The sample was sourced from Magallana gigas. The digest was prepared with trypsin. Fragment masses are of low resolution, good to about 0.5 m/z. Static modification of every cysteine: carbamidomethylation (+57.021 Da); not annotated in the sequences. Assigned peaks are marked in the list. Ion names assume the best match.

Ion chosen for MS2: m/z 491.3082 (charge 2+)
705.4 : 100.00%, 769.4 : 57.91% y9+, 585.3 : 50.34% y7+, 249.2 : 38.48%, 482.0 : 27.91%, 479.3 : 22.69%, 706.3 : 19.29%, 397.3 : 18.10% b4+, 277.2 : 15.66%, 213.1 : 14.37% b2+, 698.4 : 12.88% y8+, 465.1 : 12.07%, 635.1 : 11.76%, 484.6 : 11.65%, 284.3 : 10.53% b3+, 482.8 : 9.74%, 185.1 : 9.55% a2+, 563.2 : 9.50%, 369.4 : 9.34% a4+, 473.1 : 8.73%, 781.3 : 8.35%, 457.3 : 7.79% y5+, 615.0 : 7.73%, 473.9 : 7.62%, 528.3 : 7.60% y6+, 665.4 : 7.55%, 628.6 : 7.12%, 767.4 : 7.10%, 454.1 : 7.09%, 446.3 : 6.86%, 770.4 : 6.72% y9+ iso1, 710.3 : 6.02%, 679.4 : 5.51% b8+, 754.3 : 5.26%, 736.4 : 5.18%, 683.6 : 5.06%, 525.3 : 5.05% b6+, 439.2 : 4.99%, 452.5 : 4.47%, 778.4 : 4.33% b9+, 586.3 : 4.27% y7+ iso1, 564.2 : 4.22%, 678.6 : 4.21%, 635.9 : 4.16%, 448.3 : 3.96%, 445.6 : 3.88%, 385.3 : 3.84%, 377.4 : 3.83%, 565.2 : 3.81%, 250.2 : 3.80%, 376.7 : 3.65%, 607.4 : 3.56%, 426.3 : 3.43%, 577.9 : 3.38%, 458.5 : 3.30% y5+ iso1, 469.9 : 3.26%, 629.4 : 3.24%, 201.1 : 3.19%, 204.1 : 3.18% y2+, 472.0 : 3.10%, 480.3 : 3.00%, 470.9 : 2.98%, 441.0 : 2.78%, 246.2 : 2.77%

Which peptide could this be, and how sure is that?
#1 IVALGAPGVGK: very strong, 99%

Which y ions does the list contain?
y2, y5, y6, y7, y8 and y9.

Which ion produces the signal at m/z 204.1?
The peak at m/z 204.1 belongs to y2+, i.e. the last 2 residues (GK), charge 1+.

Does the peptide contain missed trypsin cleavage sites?
Count: 0.

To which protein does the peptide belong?
GTP-binding protein RAD (CGI_10009856, K1RC12), residues 201 to 211; number of other genes with the same peptide: 1.